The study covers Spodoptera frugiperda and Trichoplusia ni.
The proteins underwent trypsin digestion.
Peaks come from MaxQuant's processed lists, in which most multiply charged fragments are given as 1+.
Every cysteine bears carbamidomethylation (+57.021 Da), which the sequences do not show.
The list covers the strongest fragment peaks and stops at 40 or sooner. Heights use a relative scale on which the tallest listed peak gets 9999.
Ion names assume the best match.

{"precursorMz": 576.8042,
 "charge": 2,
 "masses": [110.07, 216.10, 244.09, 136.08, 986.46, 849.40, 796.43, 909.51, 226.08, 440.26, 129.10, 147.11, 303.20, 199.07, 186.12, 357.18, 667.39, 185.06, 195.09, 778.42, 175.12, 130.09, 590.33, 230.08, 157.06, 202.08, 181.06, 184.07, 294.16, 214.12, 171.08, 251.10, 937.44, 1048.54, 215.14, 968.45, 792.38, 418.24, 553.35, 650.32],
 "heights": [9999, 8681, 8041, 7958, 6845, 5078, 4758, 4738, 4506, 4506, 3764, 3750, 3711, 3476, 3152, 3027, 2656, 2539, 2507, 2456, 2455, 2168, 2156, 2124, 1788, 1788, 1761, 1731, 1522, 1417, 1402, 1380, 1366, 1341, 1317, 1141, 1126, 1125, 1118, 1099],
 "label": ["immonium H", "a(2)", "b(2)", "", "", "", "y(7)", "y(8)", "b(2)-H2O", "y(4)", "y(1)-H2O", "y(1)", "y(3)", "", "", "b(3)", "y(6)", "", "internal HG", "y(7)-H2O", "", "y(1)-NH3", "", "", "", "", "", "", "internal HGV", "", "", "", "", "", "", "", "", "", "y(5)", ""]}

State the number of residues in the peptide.
It contains 10 residues.

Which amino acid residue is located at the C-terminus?
Lysine (K)

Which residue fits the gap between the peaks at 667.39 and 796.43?
The observed gap, 129.04, agrees with the residue mass of glutamate (E), 129.04.

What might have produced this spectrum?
{"NELENLHGVK": "near certain, 99%"}

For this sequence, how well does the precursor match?
From the calculated m/z, 576.8040, an error of +0.3 ppm follows.

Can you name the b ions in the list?
b2 and b3.

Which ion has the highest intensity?
The m/z 110.07 peak is immonium H, meaning the immonium ion of histidine.